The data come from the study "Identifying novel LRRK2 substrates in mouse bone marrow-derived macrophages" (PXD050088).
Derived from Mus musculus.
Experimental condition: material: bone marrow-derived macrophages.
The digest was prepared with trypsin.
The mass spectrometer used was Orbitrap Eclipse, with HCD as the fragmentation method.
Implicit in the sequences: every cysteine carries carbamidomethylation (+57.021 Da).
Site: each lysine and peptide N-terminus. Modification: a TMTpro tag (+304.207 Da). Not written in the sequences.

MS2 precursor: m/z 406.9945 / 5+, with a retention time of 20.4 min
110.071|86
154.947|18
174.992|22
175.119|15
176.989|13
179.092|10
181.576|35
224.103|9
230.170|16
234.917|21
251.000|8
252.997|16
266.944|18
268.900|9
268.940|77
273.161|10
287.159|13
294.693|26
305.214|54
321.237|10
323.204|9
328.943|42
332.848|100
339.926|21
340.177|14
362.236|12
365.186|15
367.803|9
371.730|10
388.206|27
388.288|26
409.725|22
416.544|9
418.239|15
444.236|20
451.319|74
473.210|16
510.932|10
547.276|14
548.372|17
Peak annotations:
y(1) 451.32
y(2)^2 294.69
y(3)^2 323.20
y(4)^2 371.73
b(1) 362.24
b(5)^2 409.73
b(6)-98^2 444.24
imm H 110.07
tag ion 305.21
Assignment: GQRGDS(+79.97)HS(+79.97)PGHK - secure, 99%
Precursor mass error: -1.0 ppm | Bonds covered: 6 of 11 | Protein: Serine/arginine repetitive matrix protein 2 (Srrm2, Q8BTI8) | Residues: 2674-2685 | Species: Mus musculus | Precursor neutral mass: 2029.936 Da